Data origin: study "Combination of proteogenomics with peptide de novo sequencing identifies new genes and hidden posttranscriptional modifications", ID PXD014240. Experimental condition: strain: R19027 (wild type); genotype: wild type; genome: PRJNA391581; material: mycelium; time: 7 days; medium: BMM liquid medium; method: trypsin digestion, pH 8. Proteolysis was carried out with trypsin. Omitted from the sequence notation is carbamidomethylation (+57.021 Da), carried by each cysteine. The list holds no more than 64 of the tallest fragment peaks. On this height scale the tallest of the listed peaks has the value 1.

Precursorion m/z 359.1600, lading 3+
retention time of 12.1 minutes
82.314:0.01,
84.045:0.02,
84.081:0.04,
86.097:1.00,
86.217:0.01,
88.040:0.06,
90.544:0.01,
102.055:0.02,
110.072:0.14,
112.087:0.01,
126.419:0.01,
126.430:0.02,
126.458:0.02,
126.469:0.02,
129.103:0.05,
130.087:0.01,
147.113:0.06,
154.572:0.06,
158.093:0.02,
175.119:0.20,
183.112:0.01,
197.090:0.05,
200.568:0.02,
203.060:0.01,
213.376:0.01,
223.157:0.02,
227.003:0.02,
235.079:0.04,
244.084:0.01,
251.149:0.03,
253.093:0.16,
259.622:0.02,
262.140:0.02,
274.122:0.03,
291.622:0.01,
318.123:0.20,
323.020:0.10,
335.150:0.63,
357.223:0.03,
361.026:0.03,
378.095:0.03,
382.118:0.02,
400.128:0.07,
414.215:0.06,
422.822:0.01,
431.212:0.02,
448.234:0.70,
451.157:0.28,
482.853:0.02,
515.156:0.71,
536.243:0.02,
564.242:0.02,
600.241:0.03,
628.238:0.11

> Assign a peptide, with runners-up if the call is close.
HDM[Oxidation]DLICR - 0.99

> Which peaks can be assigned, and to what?
immonium L/I = 86.097; immonium D = 88.040; immonium H = 110.072; immonium R-NH3 = 112.087; y(1)-NH3 = 158.093; y(1) = 175.119; b(3)²⁺ = 200.568; b(2) = 253.093; internal IC = 274.122; y(2)-NH3 = 318.123; y(2) = 335.150; internal DM[Oxidation]D = 378.095; b(3)-H2O = 382.118; b(3) = 400.128; y(3)-NH3 = 431.212; y(3) = 448.234; b(4)-CH4SO = 451.157; b(4) = 515.156; b(5)-CH4SO = 564.242; a(5) = 600.241; b(5) = 628.238

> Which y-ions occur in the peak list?
y1, y2 and y3.

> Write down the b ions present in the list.
b2, b3, b4 and b5.

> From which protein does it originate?
Serine/threonine-protein phosphatase (SMACR_00134, A0A8S8ZSG0), residues 239 to 246.